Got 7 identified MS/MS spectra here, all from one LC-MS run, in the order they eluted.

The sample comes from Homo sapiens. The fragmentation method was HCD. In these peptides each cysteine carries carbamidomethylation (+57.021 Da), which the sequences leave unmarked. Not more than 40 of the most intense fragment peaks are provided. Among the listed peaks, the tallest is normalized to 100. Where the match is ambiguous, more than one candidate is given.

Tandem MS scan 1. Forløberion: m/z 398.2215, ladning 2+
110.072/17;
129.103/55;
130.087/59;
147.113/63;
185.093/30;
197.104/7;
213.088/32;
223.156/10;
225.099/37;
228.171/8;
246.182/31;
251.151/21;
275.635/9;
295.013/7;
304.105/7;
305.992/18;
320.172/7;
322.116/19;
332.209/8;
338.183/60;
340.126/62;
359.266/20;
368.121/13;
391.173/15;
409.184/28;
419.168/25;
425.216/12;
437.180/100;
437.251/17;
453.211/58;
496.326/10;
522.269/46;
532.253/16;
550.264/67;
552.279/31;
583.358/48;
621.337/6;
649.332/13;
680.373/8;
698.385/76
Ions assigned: 147.113: y1, 246.182: y2, 359.266: y3, 496.326: y4, 583.358: y5, 698.385: y6, 213.088: b2, 437.180: b4, 550.264: b5, 275.635: b5 2+, 649.332: b6, 129.103: y1-H2O, 130.087: y1-NH3, 228.171: y2-H2O, 680.373: y6-H2O, 419.168: b4-H2O, 532.253: b5-H2O, 185.093: a2, 409.184: a4, 522.269: a5, 621.337: a6, 197.104: internal-SH-CO, 223.156: internal-HI-CO, 225.099: internal-SH, 251.151: internal-HI, 320.172: internal-SHI-H2O, 322.116: internal-DSH-H2O, 338.183: internal-SHI, 340.126: internal-DSH, 437.251: internal-SHIV, 453.211: internal-DSHI, 110.072: imm(H)
Best candidate: PDSHIVK
How sure: 0.99

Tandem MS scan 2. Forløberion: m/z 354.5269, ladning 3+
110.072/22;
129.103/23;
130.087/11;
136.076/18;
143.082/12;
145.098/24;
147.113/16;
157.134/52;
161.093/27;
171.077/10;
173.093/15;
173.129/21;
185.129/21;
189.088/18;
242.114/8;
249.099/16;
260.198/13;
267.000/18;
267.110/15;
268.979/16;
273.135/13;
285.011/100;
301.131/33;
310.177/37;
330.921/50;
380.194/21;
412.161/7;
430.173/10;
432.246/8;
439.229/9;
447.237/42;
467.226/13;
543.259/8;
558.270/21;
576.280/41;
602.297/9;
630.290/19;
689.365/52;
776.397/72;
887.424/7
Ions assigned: 147.113: y1, 310.177: y2, 447.237: y3, 576.280: y4, 689.365: y5, 776.397: y6, 439.229: y7 2+, 185.129: b2, 129.103: y1-H2O, 130.087: y1-NH3, 558.270: y4-H2O, 157.134: a2, 145.098: internal-AT-CO, 161.093: internal-TS-CO, 171.077: internal-TS-H2O, 173.093: internal-AT, 189.088: internal-TS, 249.099: internal-EH-H2O, 267.110: internal-EH, 273.135: internal-HY-CO, 301.131: internal-HY, 380.194: internal-LEH, 412.161: internal-EHY-H2O, 430.173: internal-EHY, 467.226: internal-SLEH, 543.259: internal-LEHY, 110.072: imm(H), 136.076: imm(Y)
Best candidate: LATSLEHYK
How sure: 0.99

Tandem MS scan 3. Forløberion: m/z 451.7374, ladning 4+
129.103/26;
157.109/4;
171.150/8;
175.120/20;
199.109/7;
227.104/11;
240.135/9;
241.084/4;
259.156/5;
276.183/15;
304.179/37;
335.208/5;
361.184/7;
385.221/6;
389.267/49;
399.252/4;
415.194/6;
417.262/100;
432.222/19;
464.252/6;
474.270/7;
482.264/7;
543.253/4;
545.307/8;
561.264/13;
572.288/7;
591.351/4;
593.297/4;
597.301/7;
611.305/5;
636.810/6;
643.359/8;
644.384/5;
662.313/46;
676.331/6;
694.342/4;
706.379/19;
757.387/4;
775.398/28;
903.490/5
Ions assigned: 175.120: y1, 432.222: y3, 561.264: y4, 662.313: y5, 775.398: y6, 903.490: y7, 694.342: y11 2+, 304.179: b2, 417.262: b3, 643.359: b5, 157.109: y1-H2O, 415.194: y3-NH3, 543.253: y4-H2O, 757.387: y6-H2O, 572.288: y9-H2O 2+, 636.810: y10-H2O 2+, 399.252: b3-H2O, 276.183: a2, 389.267: a3, 199.109: internal-PE-CO, 227.104: internal-PE
Best candidate: RFLPEEEKLTEQER
How sure: 0.99

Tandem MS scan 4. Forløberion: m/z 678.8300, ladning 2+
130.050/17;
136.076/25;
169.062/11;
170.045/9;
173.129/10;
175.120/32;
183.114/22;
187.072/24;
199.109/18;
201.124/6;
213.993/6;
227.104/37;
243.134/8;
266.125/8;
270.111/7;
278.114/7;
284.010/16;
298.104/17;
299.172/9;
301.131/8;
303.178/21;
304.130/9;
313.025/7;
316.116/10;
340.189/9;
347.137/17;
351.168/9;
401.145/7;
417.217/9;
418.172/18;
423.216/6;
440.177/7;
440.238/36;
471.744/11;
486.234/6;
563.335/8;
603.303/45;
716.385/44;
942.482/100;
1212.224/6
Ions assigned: 175.120: y1, 303.178: y2, 440.238: y3, 603.303: y4, 716.385: y5, 423.216: y6 2+, 942.482: y7, 471.744: y7 2+, 187.072: b2, 316.116: b3, 169.062: b2-H2O, 298.104: b3-H2O, 199.109: internal-PE-CO, 227.104: internal-PE, 243.134: internal-EL, 266.125: internal-HQ, 301.131: internal-YH, 340.189: internal-PEL, 136.076: imm(Y)
Best candidate: EGEVPELYHQR
How sure: 0.99

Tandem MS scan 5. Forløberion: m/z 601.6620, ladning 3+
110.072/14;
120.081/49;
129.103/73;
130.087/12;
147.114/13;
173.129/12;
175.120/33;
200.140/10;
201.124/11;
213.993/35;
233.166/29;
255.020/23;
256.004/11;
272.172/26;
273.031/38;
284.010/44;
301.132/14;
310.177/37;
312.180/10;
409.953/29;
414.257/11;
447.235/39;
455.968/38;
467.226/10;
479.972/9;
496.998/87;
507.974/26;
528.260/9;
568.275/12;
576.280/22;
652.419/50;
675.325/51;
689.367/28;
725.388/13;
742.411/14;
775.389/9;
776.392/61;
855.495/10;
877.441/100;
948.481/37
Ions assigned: 147.114: y1, 310.177: y2, 447.235: y3, 576.280: y4, 689.367: y5, 776.392: y6, 877.441: y7, 948.481: y8, 129.103: b2 2+, 742.411: b6, 855.495: b7, 130.087: y1-NH3, 725.388: b6-NH3, 173.129: internal-SL-CO, 201.124: internal-SL, 301.132: internal-HY, 467.226: internal-SLEH, 110.072: imm(H)
Best candidate: KKELENLATSLEHYK
How sure: 0.99

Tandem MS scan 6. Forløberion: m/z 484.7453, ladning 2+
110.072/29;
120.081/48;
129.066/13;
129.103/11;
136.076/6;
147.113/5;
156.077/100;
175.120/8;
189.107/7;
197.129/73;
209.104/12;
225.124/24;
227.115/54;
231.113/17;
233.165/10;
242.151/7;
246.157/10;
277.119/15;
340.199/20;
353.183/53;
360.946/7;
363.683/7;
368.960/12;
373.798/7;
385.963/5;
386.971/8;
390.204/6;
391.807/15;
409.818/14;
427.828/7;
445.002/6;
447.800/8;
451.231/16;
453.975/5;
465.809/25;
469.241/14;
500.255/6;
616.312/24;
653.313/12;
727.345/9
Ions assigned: 156.077: y1, 227.115: y2, 340.199: y3, 469.241: y4, 616.312: y5, 225.124: b2, 353.183: b3, 500.255: b4, 209.104: y2-H2O, 451.231: y4-H2O, 727.345: y6-NH3, 363.683: y6-H2O 2+, 197.129: a2, 242.151: internal-IQ, 277.119: internal-FE, 390.204: internal-FEI, 110.072: imm(H), 120.081: imm(F)
Best candidate: (-17.03)-QIQFEIAH
How sure: 0.99

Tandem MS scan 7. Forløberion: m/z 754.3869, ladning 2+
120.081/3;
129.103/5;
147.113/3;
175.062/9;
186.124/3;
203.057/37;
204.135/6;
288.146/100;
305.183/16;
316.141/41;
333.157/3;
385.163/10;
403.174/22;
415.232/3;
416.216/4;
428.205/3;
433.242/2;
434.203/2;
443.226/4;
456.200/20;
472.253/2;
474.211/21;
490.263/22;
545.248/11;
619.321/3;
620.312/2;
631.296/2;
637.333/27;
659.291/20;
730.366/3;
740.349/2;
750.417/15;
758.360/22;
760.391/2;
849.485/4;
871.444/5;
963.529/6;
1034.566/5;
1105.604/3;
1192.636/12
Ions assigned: 147.113: y1, 204.135: y2, 305.183: y3, 433.242: y4, 490.263: y5, 637.333: y6, 750.417: y7, 849.485: y8, 963.529: y9, 1034.566: y10, 1105.604: y11, 1192.636: y12, 871.444: b8, 129.103: y1-H2O, 186.124: y2-H2O, 415.232: y4-H2O, 416.216: y4-NH3, 472.253: y5-H2O, 619.321: y6-H2O, 620.312: y6-NH3, 740.349: b7-H2O, 333.157: internal-FGQ, 434.203: internal-FGQT, 120.081: imm(F)
Best candidate: (+42.01)-CLSAANVIFGQTGK
How sure: 0.99